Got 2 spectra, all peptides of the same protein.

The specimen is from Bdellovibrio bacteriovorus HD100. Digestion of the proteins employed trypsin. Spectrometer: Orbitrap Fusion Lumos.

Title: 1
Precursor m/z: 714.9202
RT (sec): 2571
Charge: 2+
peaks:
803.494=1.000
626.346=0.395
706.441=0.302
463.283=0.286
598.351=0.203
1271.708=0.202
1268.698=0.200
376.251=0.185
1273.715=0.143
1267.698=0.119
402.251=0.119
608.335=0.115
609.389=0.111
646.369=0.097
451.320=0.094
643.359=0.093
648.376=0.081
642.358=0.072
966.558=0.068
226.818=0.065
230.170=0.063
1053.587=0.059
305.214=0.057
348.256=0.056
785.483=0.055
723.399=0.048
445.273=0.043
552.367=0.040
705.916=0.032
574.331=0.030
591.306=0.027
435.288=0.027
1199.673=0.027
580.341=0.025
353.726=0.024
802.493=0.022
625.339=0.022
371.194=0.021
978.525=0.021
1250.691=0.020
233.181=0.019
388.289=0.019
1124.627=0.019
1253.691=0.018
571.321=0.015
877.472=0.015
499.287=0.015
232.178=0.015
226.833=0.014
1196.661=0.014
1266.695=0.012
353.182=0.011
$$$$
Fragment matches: 305.21 intact tag, 348.26 a1+, 353.18 internal-PPGT, 353.73 y4++, 376.25 b1+, 402.25 y5++, 435.29 a2+, 445.27 b2-H2O+, 451.32 y1+, 463.28 b2+, 552.37 y2+, 598.35 a3+, 608.34 b3-H2O+, 609.39 y3+, 626.35 b3+, 705.92 precursor-H2O++, 706.44 y4+, 723.40 b4+, 785.48 y5-H2O+, 803.49 y5+, 877.47 b6+, 966.56 y6+, 978.53 b7+, 1053.59 y7+
Best match: (+304.21)-ASYPPGTK(+304.21)
Confidence: confident
Close rivals: none in contention

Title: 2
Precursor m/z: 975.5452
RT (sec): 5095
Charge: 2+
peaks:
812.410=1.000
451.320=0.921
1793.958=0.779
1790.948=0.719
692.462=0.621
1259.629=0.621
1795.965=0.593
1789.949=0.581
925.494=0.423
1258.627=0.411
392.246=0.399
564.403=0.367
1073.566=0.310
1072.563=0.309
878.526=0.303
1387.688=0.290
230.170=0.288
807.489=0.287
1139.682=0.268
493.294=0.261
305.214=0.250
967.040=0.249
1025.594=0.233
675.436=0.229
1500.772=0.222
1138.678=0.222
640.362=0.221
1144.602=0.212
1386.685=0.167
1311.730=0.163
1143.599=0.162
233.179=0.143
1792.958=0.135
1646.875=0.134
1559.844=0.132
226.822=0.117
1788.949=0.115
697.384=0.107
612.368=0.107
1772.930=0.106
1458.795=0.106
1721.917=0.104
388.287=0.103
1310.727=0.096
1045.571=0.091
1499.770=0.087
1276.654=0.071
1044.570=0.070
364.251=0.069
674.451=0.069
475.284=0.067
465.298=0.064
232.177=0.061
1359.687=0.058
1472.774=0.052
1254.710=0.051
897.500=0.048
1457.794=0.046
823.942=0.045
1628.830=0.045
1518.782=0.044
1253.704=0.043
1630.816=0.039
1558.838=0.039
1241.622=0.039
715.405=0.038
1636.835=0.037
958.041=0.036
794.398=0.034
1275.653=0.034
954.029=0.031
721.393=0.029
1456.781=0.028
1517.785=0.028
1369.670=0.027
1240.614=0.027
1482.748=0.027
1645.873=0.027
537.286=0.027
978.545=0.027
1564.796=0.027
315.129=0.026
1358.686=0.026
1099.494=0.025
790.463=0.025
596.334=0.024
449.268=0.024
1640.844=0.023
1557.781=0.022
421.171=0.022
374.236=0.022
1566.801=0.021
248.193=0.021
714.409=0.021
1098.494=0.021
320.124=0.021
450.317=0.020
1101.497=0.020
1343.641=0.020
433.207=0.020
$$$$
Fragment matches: 305.21 intact tag, 315.13 internal-ADQ, 320.12 internal-FGD, 364.25 a1+, 392.25 b1+, 421.17 internal-TFGD, 433.21 internal-FGDL, 451.32 y1+, 465.30 a2+, 475.28 b2-H2O+, 493.29 b2+, 564.40 y2+, 612.37 a3+, 640.36 b3+, 674.45 y3-H2O+, 675.44 y3-NH3+, 692.46 y3+, 697.38 b4+, 790.46 y4-NH3+, 794.40 b5-H2O+, 807.49 y4+, 812.41 b5+, 878.53 y5+, 897.50 a6+, 925.49 b6+, 967.04 precursor-NH3++, 1025.59 y6+, 1044.57 a7+, 1045.57 a7+ iso1, 1072.56 b7+, 1073.57 b7+ iso1, 1138.68 y7+, 1139.68 y7+ iso1, 1143.60 b8+, 1144.60 b8+ iso1, 1240.61 b9-H2O+, 1241.62 b9-H2O+ iso1, 1253.70 y8+, 1254.71 y8+ iso1, 1258.63 b9+, 1259.63 b9+ iso1, 1310.73 y9+, 1358.69 a10+, 1369.67 b10-NH3+, 1386.69 b10+, 1457.79 y10+, 1482.75 b11-NH3+, 1499.77 b11+, 1558.84 y11+
Best match: (+304.21)-STFGDLFADQLK(+304.21)
Confidence: confident
Close rivals: none in contention

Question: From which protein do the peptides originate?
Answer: Small ribosomal subunit protein bS1 (rpsA, Q6MP05).

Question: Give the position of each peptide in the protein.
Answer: ASYPPGTK (305-312), STFGDLFADQLK (577-588).

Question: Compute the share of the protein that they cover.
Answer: Coverage by residue: 20 of 595 (3%).